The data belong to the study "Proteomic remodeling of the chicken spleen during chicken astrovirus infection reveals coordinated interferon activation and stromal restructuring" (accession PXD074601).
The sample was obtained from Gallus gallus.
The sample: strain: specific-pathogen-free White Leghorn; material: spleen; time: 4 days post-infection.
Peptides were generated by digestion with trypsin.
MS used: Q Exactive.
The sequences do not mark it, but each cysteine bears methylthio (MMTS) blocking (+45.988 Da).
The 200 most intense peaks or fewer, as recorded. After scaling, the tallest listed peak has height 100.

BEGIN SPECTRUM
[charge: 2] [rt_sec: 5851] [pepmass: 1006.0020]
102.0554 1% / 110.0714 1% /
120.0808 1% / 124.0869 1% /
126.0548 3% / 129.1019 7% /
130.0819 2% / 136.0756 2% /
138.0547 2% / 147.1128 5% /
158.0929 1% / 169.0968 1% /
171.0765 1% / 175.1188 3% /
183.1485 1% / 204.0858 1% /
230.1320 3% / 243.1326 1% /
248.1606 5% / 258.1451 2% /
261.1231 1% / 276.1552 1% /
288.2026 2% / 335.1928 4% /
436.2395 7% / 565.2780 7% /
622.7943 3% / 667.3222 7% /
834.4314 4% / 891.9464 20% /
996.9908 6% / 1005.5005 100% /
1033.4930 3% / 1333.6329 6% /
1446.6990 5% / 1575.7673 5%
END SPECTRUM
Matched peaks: y1+ +K 147.1128, y2+ +T 248.1606, y3+ +S 335.1928, y4+ +T 436.2395, y5+ +E 565.2780, y14++ 834.4314, y15++ +D 891.9464, b8+ 1033.4930, b11+ +TQA 1333.6329, b11++ 667.3222, b13+ +IE 1575.7673, y1-H2O+ 129.1019, b10-H2O++ 622.7943, a8+ 1005.5005, precursor-H2O++ 996.9908, int. LE 243.1326, E immonium 102.0554, Y immonium 136.0756
Proposed peptide: IDDRLEQYTQAIETSTK (firm, 99%)
Mods: none | Molecular formula: C85H139N23O33 | Precursor mass error: -0.6 ppm | Intensity explained: 86% | Cleavages seen: 9 of 16 | Neutral mass: 2009.989 Da | Stretches of unproven order: I1-D2, R4-Y8, T9-A11